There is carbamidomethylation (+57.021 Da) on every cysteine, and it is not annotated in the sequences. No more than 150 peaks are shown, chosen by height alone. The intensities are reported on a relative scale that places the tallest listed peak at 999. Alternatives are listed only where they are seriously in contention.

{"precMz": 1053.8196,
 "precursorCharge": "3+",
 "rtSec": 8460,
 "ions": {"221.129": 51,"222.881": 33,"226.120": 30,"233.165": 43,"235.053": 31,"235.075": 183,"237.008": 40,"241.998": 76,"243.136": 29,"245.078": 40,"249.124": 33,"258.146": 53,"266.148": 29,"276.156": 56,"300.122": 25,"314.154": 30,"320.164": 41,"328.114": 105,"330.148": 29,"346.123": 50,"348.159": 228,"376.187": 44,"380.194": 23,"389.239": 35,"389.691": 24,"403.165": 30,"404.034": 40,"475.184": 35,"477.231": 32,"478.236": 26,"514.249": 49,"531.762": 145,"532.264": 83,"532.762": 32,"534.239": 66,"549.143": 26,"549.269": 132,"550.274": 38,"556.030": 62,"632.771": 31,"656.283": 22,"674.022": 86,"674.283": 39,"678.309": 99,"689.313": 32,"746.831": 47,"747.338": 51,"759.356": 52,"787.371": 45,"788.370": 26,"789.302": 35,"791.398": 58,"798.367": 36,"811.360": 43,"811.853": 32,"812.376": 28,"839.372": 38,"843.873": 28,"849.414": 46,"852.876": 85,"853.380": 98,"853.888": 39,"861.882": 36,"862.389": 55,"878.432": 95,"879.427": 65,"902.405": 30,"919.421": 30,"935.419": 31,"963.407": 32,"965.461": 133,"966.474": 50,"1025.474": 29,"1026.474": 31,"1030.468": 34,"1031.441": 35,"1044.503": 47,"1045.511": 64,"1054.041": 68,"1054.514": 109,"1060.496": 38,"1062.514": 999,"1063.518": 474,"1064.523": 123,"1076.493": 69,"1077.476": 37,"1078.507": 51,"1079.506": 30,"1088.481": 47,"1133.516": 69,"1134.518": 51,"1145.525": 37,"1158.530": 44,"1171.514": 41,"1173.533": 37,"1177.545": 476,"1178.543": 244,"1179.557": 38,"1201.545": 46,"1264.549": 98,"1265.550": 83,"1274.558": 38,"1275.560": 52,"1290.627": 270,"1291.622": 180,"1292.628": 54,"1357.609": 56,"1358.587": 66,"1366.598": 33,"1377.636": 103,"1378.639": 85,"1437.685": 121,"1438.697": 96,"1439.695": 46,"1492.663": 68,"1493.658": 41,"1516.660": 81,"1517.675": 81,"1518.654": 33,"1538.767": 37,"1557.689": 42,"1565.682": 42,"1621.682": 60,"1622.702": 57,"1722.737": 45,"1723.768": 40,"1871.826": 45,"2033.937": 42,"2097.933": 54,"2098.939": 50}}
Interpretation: M[Oxidation]SLWYEHLGMLDETFLDPSSLECIEK (99%)
Modified residues: oxidation on M1 | Bond coverage: 21 of 25 | Residues whose order the peaks leave open: M1-S2, Y5-H7, E25-K26
Matched peaks:
ion	m/z
y9	1062.514
y10	1177.545
y9 isotope	1063.518
y11	1290.627
y10 isotope	1178.543
b3	348.159
b2	235.075
y11 isotope	1291.622
y9^2+	531.762
y8	965.461
y4	549.269
y9 2nd isotope	1064.523
y12	1437.685
int(DET-18)	328.114
b11	1377.636
y5	678.309
b10	1264.549
b14-18^2+ isotope	853.380
y12 isotope	1438.697
y7	878.432
b14-18^2+	852.876
b11 isotope	1378.639
b10 isotope	1265.550
y9^2+ isotope	532.264
b8	1076.493
b9	1133.516
b12	1492.663
b4	534.239
b13	1621.682
y6	791.398
y2	276.156
b14^2+ isotope	862.389
y11 2nd isotope	1292.628
b17	2097.933
y2-18	258.146
b12^2+ isotope	747.338
int(TF-28)	221.129
b9 isotope	1134.518
int(DET)	346.123
b17 isotope	2098.939
int(PSSLE)	514.249
b12^2+	746.831
y9-18	1044.503
y12 2nd isotope	1439.695
b14	1722.737
int(FLD)	376.187
b13^2+	811.360
b17-64	2033.937
b12 isotope	1493.658
a3	320.164
int(DE)	245.078
b14-18^2+ 2nd isotope	853.888
int(PSSLEC)	674.283
y4 isotope	550.274
y13	1538.767
b14^2+	861.882
y3	389.239
int(TF)	249.124
b11^2+	689.313
b7	963.407
y9^2+ 2nd isotope	532.762
b15^2+	935.419
b10^2+	632.771
int(LEC)	403.165
int(LE)	243.136
b3-18	330.148
int(DPS)	300.122
int(EHL)	380.194

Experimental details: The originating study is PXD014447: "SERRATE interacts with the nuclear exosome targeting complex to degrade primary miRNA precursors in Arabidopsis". Organism: Arabidopsis thaliana. Co-immunoprecipitation with tagged NEXT complex subunits (ZCCHC8A, ZCCHC8B, RBM7) and SERRATE from Arabidopsis flowers was used to identify interaction partners, compared with control IPs in wild-type Col-0. The study tests whether SERRATE recruits the nuclear exosome targeting complex to degrade primary miRNA precursors. Digested with trypsin. MS/MS acquired on Q Exactive.